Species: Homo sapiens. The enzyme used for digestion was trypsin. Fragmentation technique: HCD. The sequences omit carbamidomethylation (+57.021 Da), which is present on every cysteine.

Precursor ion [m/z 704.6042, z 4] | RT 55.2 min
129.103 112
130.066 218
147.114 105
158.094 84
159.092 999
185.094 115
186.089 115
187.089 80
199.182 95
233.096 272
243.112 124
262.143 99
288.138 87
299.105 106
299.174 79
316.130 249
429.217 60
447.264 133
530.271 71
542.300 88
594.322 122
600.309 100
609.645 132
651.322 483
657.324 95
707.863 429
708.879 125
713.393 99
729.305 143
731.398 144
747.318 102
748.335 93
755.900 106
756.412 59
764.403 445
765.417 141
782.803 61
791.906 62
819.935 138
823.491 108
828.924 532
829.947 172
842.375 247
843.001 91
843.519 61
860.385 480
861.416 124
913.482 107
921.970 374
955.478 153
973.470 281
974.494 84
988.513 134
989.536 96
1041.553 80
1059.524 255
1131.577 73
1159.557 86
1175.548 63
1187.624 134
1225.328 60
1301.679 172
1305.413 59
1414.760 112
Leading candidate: [Acetyl]-SMGGKEDLIWELLNQAQEHFGKDK - highly likely
Elemental formula: C124H191N33O40S
Theoretical neutral mass: 2814.3647 Da
Precursor mass error: +8.2 ppm
Matched intensity: 67%
Taxon: Homo sapiens
Observed mass: 2814.388 Da
What each peak is:
y1-H2O	129.103
y1	147.114
immonium W	159.092
a2	233.096
b5-H2O(2+)	243.112
y2	262.143
int WE-CO	288.138
int WE	316.130
int IWE	429.217
y4	447.264
y9(2+)	530.271
int LIWE	542.300
y5	594.322
y11(2+)	651.322
y12(2+)	707.863
y6-H2O	713.393
b7-H2O	729.305
y6	731.398
b7	747.318
y13-NH3(2+)	755.900
y13(2+)	764.403
y14-H2O(2+)	819.935
y14(2+)	828.924
b8-H2O	842.375
b8	860.385
y15(2+)	921.970
b9-H2O	955.478
b9	973.470
y9	1059.524
b10	1159.557